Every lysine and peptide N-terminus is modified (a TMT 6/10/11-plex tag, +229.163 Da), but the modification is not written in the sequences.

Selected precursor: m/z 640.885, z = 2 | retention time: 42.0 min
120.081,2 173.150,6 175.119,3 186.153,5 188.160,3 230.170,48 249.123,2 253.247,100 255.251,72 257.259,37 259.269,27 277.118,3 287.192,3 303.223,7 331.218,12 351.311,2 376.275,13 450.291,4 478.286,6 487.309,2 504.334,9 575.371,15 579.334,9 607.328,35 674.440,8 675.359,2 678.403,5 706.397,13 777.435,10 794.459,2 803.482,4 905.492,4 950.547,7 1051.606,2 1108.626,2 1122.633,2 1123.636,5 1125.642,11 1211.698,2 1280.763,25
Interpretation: TFEVAQK [99%]
Formula: C53[13C]8H99N11[15N]2O16
Calculated mass: 1279.7542 Da
Matched intensity: 45%
Order not shown by the fragments: none
What each peak is: 376.275 -> y(1) | 504.334 -> y(2) | 575.371 -> y(3) | 674.440 -> y(4) | 803.482 -> y(5) | 950.547 -> y(6) | 331.218 -> b(1) | 478.286 -> b(2) | 607.328 -> b(3) | 706.397 -> b(4) | 777.435 -> b(5) | 905.492 -> b(6) | 487.309 -> y(2)-NH3 | 303.223 -> a(1) | 450.291 -> a(2) | 579.334 -> a(3) | 678.403 -> a(4) | 1280.763 -> p | 120.081 -> immonium F | 230.170 -> cleaved tag

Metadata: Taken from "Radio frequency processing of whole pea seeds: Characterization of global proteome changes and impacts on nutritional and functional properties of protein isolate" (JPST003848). Species: Lathyrus oleraceus subsp. oleraceus. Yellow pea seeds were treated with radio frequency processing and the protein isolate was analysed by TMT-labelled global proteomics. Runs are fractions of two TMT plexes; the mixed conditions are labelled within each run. Experimental condition: material: seed protein isolate. Proteolytic enzyme: trypsin. Data acquired on Q Exactive.